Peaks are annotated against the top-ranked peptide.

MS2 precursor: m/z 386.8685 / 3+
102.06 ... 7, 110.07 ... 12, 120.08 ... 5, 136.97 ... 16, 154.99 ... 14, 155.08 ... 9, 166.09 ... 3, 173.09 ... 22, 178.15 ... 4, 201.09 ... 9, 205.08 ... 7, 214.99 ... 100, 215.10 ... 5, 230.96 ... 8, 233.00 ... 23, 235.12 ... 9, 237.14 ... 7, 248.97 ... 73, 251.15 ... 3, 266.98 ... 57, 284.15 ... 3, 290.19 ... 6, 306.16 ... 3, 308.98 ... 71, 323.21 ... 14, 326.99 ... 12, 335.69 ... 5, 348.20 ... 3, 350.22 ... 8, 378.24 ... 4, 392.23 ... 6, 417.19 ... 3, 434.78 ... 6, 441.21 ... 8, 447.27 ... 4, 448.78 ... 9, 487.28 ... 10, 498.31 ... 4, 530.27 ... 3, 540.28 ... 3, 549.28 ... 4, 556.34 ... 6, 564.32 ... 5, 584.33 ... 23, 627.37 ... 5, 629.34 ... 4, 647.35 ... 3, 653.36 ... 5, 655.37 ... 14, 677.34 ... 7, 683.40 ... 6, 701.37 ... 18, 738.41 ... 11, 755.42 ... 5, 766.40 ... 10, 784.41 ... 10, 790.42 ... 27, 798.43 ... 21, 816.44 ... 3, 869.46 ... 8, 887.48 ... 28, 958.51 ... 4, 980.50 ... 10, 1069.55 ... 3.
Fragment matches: y2 at 205.08, y4 at 441.21, y5 at 540.28, y6 at 653.36, y7 at 790.42, y8 at 887.48, y9 at 958.51, b2 at 201.09, b10 at 1069.55, y8-H2O at 869.46, a2 at 173.09, E immonium at 102.06, H immonium at 110.07
Ranking:
#1 AEAPHLVHVDA	99%
Formula: C51H79N15O16; Organism: Homo sapiens; Neutral mass: 1157.584 Da; Stretches of unproven order: A1-E2, H8-V9

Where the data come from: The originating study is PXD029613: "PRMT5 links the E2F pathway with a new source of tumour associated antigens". The sample was prepared from Homo sapiens. The sample: strain: HCT116; material: colon cancer cells. No protease was added before measurement. Note that the instrument was Orbitrap Fusion Lumos.